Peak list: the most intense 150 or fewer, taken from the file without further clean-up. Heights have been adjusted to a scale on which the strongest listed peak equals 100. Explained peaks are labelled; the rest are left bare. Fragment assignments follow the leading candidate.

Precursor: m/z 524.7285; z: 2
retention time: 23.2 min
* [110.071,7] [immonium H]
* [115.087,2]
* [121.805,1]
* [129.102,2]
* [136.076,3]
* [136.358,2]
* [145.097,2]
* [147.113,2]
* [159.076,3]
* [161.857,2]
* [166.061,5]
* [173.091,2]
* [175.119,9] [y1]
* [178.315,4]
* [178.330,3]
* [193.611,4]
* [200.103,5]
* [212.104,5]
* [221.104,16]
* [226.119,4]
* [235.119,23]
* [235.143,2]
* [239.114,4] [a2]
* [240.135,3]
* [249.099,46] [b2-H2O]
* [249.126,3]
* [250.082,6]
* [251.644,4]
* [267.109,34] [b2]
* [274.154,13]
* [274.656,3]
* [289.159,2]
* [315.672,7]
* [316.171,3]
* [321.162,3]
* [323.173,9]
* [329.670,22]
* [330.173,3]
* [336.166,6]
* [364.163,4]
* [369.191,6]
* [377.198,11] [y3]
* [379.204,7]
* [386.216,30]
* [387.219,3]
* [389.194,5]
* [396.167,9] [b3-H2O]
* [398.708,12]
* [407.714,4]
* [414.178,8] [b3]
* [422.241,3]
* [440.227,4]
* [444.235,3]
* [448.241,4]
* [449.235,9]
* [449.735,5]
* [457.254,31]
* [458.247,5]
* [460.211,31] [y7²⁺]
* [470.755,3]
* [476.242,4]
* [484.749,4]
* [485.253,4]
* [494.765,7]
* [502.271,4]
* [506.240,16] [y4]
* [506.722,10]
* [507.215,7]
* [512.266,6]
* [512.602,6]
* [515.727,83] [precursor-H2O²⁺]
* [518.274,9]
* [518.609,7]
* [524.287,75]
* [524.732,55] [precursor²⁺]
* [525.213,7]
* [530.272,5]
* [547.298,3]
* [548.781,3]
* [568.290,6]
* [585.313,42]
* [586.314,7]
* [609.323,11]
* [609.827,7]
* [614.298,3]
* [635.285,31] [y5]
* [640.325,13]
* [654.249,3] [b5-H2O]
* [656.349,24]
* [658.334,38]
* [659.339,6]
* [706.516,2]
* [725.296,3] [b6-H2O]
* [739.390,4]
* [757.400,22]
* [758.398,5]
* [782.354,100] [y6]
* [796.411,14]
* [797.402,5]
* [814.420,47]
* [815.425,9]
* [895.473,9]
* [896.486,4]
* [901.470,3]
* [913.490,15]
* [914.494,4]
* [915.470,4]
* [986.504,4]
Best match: EHFEEAMR, firm, 99%
PTMs: none
Chemical formula: C44H65N13O15S
Theoretical neutral mass: 1047.4444 Da
Error: -1.8 ppm
Matched intensity: 36%
Neutral mass: 1047.442 Da

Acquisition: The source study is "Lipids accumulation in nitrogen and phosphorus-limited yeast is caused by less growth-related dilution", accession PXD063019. Organisms in this study: Yarrowia lipolytica and Rhodotorula toruloides. Conditions of this sample: strain: IFO0880; material: cells; method: label-free data-dependent acquisition, Orbitrap Fusion Lumos. Digestion enzyme: trypsin. The technique used to fragment the peptides was HCD.